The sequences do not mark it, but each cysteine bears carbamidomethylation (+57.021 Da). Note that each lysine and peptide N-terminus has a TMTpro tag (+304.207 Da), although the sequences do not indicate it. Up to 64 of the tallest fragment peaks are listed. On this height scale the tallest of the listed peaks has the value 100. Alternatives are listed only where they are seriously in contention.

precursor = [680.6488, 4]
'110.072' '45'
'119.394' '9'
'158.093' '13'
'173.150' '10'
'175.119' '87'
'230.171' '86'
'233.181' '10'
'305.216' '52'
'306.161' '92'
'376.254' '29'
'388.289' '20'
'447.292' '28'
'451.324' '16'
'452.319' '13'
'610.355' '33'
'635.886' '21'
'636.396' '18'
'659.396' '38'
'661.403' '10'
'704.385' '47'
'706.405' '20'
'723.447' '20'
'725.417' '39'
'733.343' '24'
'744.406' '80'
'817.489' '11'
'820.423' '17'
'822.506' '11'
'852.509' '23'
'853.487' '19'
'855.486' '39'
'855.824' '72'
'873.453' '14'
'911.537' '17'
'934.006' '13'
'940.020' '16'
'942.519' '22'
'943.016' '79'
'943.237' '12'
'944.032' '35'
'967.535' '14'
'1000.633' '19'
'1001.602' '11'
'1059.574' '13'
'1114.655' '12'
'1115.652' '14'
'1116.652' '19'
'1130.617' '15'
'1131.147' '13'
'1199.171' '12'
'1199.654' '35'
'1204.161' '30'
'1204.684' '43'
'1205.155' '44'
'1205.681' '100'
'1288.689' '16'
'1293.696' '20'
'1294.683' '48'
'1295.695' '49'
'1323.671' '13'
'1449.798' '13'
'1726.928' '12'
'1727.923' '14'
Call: AAYLKDGSKEPIVEMR, near certain, 99%
Mods: only the fixed ones; Chemical formula: C103[13C]21H206N24[15N]6O34S; Calculated mass: 2718.5560 Da; Precursor mass error: +3.7 ppm; Intensity explained: 31%; Cleavages seen: 9 of 15; Organism: Mus musculus; Measured neutral mass: 2718.566 Da; Residues the ladder does not order: K5-D6, G7-K9, P11-E14
What each peak is: {"158.09": "y1-NH3", "175.12": "y1", "305.22": "intact tag", "306.16": "y2", "376.25": "b1", "447.29": "b2", "610.36": "b3", "635.89": "b6(2+)", "659.40": "b10(3+)", "706.41": "GSKE internal", "723.45": "b4", "725.42": "y10(2+)", "744.41": "y6", "873.45": "y7", "1449.80": "y10"}

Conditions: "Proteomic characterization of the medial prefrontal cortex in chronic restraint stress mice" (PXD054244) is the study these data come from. The sample was taken from Mus musculus. Conditions of this sample: material: medial prefrontal cortex. Digestion: trypsin. Spectrometer: Orbitrap Fusion Lumos.